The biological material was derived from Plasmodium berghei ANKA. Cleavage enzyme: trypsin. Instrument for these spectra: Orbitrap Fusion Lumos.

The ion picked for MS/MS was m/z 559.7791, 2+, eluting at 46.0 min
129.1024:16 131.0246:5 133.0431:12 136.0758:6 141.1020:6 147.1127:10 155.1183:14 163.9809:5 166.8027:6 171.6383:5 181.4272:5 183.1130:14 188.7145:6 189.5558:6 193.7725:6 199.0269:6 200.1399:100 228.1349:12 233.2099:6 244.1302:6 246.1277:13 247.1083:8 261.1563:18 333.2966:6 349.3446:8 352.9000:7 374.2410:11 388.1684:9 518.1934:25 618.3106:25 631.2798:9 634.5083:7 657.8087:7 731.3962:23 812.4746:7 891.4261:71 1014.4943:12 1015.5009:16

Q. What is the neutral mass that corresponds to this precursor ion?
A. The expression (m/z − 1.00728) × 2 evaluates to 1117.544 Da.

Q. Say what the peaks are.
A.
| m/z | ion |
|---|---|
| 129.1024 | y1-H2O |
| 133.0431 | immonium C(cam) |
| 147.1127 | y1 |
| 200.1399 | a2 |
| 228.1349 | b2 |
| 244.1302 | y2-NH3 |
| 261.1563 | y2 |
| 374.2410 | y3 |
| 388.1684 | b3 |
| 518.1934 | int. C[Carbamidomethyl]IDE |
| 618.3106 | y5 |
| 731.3962 | y6 |
| 891.4261 | y7 |

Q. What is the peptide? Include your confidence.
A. NIC[Carbamidomethyl]IDEINK
Estimated confidence: high, 99%
Other possibilities: none

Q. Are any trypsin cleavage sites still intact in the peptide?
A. None were missed.

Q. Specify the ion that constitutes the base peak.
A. You are looking at a2 at m/z 200.1399, which corresponds to the first 2 residues (NI), charge 1+, minus CO.

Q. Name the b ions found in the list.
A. b2 and b3.

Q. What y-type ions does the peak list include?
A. y1, y2, y3, y5, y6 and y7.